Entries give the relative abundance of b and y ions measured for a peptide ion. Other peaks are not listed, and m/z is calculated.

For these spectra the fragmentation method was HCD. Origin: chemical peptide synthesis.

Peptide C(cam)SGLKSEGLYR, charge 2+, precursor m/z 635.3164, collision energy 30
175.119 23 y1
248.070 20 b2
305.091 74 b3
338.182 5 y2
418.175 24 b4
426.732 15 y7++
508.288 23 y4
511.785 31 y9++
555.301 37 y10++
637.330 16 y5
724.362 100 y6
852.457 86 y7
965.541 17 y8
1022.563 27 y9

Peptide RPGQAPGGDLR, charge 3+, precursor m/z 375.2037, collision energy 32
175.119 15 y1
220.124 4 b4++
254.161 20 b2
255.643 3 b5++
288.203 100 y2
307.666 31 y6++
311.183 13 b3
403.230 1 y3
439.241 74 b4
460.251 8 y4
510.278 35 b5
517.273 66 y5
614.326 55 y6
685.363 2 y7

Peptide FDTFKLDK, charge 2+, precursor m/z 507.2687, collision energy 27
147.113 23 y1
262.140 12 y2
263.103 64 b2
364.150 13 b3
375.224 14 y3
376.221 50 y6++
433.735 32 y7++
503.319 18 y4
511.219 3 b4
639.314 2 b5
650.387 29 y5
751.435 100 y6
866.462 63 y7

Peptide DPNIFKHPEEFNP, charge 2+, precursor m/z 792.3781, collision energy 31
116.071 92 y1
213.087 67 b2
230.114 43 y2
327.130 100 b3
440.214 53 b4
539.769 26 b9++
587.282 22 b5
604.291 50 b10++
677.825 100 b11++
686.338 17 y11++
732.320 28 y6
734.846 77 b12++
734.865 77 y12++
852.436 18 b7
869.379 17 y7
997.474 15 y8
1078.532 14 b9
1144.542 25 y9
1354.643 14 b11